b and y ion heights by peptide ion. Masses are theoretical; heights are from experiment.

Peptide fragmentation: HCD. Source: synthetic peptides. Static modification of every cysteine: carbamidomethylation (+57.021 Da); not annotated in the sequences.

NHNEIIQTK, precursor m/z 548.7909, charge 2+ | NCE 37
147.113/38 y1+;248.160/50 y2+;252.109/100 b2+;366.152/9 b3+;376.219/19 y3+;489.303/25 y4+;491.769/27 y8++;495.195/36 b4+;602.387/12 y5+;608.279/39 b5+
721.363/18 b6+;731.430/16 y6+;845.473/30 y7+

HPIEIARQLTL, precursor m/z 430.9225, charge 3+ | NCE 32
132.102/100 y1+;233.150/26 y2+;235.119/62 b2+;348.203/9 b3+;409.238/28 b7++;473.267/78 b8++;477.246/29 b4+;529.809/46 b9++;580.333/23 b10++;630.393/9 y5+
701.430/8 y6+;945.526/8 b8+

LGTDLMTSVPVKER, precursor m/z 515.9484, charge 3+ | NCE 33
171.113/19 b2+;175.119/10 y1+;272.160/4 b3+;304.162/4 y2+;314.692/44 y5++;364.227/3 y6++;387.187/12 b4+;407.743/2 y7++;432.257/12 y3+;458.267/15 y8++
500.271/2 b5+;523.787/21 y9++;531.325/8 y4+;580.329/13 y10++;628.378/100 y5+;637.842/10 y11++;688.366/9 y12++;716.877/21 y13++;727.446/9 y6+;814.478/19 y7+
915.526/27 y8+;1046.566/11 y9+

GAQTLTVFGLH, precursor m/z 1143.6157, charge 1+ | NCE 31
156.077/54 y1+;257.124/9 b3+;269.161/19 y2+;326.182/44 y3+;358.172/15 b4+;471.256/14 b5+;473.251/100 y4+;572.304/51 b6+;671.372/11 b7+;673.367/27 y6+
818.441/6 b8+;875.462/7 b9+

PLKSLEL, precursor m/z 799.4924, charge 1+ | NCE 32
211.144/68 b2+;261.145/4 y2+;339.239/93 b3+;426.271/93 b4+;539.355/55 b5+;589.356/100 y5+;668.398/99 b6+;702.440/17 y6+

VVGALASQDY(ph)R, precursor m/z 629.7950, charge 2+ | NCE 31
175.119/5 y1+;199.144/31 b2+;256.166/35 b3+;327.203/19 b4+;410.155/2 y6++;418.149/31 y2+;440.287/5 b5+;466.697/5 y7++;511.324/3 b6+;530.727/2 y9++
533.176/9 y3+;580.261/4 y10++;661.234/5 y4+;748.266/67 y5+;819.303/85 y6+;932.387/45 y7+;1003.424/10 y8+;1060.446/100 y9+;1159.514/5 y10+